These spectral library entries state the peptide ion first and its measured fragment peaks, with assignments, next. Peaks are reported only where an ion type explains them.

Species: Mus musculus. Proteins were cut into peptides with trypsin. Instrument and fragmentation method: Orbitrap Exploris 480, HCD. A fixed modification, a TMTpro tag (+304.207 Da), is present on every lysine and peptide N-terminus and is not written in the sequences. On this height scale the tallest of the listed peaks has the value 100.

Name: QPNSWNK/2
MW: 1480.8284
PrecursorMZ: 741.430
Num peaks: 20
212.104 6 internal PN
299.137 6 internal PNS
305.216 27 tag ion
405.281 31 a1
433.276 100 b1
451.323 26 y1
565.367 29 y2
599.262 3 internal PNSWN
644.374 11 b3
703.410 5 a4
731.406 10 b4
732.916 5 parent-NH3(2+)
751.448 19 y3
838.481 17 y4
889.492 7 a5
917.487 5 b5
952.524 6 y5
1031.533 5 b6
1032.555 6 y6-NH3
1049.579 73 y6
Confidence: 99%

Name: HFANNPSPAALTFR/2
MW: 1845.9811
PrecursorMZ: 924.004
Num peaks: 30
120.082 7 imm F
175.120 42 y1
240.136 15 internal PAA
305.163 8 y2-NH3
305.216 32 tag ion
322.189 10 y2
353.221 8 internal PAAL
406.211 9 y3-NH3
414.281 59 a1
423.238 9 y3
442.276 100 b1
536.322 7 y4
536.783 7 b7(2+)
537.283 8 b7(2+) 13C
561.351 21 a2
589.346 41 b2
607.360 10 y5
660.383 21 b3
774.427 17 b4
775.449 17 y7
860.478 7 a5
862.482 8 y8
888.471 36 b5
959.537 59 y9
1056.553 11 y10-NH3
1072.557 8 b7
1073.580 21 y10
1187.624 20 y11
1258.661 27 y12
1405.733 26 y13
Confidence: 99%

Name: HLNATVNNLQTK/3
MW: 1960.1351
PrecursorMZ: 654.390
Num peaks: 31
221.642 4 b1(2+)
229.095 13 internal NN
278.184 7 b2(2+)
305.216 18 tag ion
335.206 44 b3(2+)
342.180 6 internal NNL
370.725 43 b4(2+)
412.244 100 b5-H2O(2+)
414.282 9 a1
421.250 28 b5(2+)
442.277 39 b1
451.323 51 y1
461.779 13 b6-H2O(2+)
470.785 7 b6(2+)
527.804 12 b7(2+)
552.372 65 y2
555.361 23 b2
576.312 12 b8-NH3(2+)
584.827 11 b8(2+)
641.371 6 b9(2+)
662.422 12 y3-H2O
663.403 20 y3-NH3
669.404 22 b3
680.431 30 y3
740.442 14 b4
793.517 11 y4
823.483 12 b5-H2O
841.492 12 b5
907.561 6 y5
922.550 4 b6-H2O
1054.601 4 b7
Confidence: 99%

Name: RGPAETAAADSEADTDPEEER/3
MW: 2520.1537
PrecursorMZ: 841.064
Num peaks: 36
158.093 4 y1-NH3
175.120 16 y1
189.089 3 internal SE-CO
213.089 3 internal DP
217.083 3 internal SE
227.104 5 internal PE
288.121 3 internal SEA
304.164 11 y2
408.241 5 b5(2+)
433.207 4 y3
449.760 3 b6-H2O(2+)
458.766 5 b6(2+)
485.190 3 internal PEEE
494.283 7 b7(2+)
529.802 12 b8(2+)
565.323 3 b9(2+)
565.823 4 b9(2+) 13C
622.835 21 b10(2+)
642.277 4 y5-NH3
659.303 100 y5
666.351 7 b11(2+)
721.868 3 b12-H2O(2+)
730.873 9 b12(2+)
798.448 3 b5-NH3
823.904 5 b14(2+)
875.379 9 y7
931.945 5 b16(2+)
987.560 3 b7
990.407 6 y8
991.410 6 y8 13C
1061.447 6 y9
1244.665 3 b10
1277.519 6 y11
1278.526 8 y11 13C
1392.550 5 y12
1463.596 3 y13
Confidence: 99%

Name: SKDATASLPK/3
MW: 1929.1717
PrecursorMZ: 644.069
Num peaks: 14
305.216 20 tag ion
451.324 25 y1
470.295 18 b3(2+)
505.814 11 b4(2+)
548.377 100 y2
556.338 10 b5(2+)
591.857 17 b6(2+)
626.369 16 b7-H2O(2+)
635.374 27 b7(2+)
661.462 9 y3
682.910 10 b8-H2O(2+)
748.495 11 y4
819.534 8 y5
1269.747 11 b7
Confidence: 99%